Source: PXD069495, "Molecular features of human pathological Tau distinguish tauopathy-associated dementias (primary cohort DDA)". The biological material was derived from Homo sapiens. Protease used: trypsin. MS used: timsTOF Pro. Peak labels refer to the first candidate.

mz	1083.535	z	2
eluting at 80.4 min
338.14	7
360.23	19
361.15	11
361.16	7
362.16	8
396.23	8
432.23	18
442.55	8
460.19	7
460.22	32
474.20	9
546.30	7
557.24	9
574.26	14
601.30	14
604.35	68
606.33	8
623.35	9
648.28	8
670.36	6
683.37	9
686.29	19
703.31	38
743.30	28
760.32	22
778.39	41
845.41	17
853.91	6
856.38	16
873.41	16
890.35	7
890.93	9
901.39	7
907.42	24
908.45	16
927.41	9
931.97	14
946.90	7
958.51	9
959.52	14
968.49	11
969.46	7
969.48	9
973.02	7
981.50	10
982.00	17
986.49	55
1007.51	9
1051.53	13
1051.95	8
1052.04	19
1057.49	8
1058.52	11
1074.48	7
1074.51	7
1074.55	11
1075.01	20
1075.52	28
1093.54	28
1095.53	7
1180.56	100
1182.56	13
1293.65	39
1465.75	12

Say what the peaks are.
y4 (360.23), y6 +PF (604.35), y7 +C[+71.0371] (778.39), y8 +E (907.42), y10 +SV (1093.54), y11 +S (1180.56), y12 +I (1293.65), y18^2 (931.97), y19^2 +V (981.50), b4 (361.15), b5 +V (460.22), b6 +N (574.26), b7 +E (703.31), b8 +G (760.32), b9 +L (873.41), b10 +I (986.49), y10-H2O (1075.52), y16-NH3^2 (845.41), b6-NH3 (557.24), b7-NH3 (686.29), b8-NH3 (743.30), b9-NH3 (856.38), b10-H2O (968.49), b10-NH3 (969.48), a5 (432.23), p-CH4SO^2 (1051.53), p-H2O^2 (1074.51), p-NH3^2 (1075.01), y19^2 13C (982.00), p-CH4SO^2 13C (1052.04)

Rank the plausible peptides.
GM[+15.9949]VGVNEGLISSVEC[+71.0371]PFGGVK - 99%

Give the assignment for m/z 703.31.
Peak m/z 703.31 -> b7: the first 7 residues (GMVGVNE), charge 1+.

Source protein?
Succinate-semialdehyde dehydrogenase, mitochondrial (ALDH5A1, P51649), residues 488 to 508.

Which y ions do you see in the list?
y4, y6, y7, y8, y10, y11, y12, y18 and y19.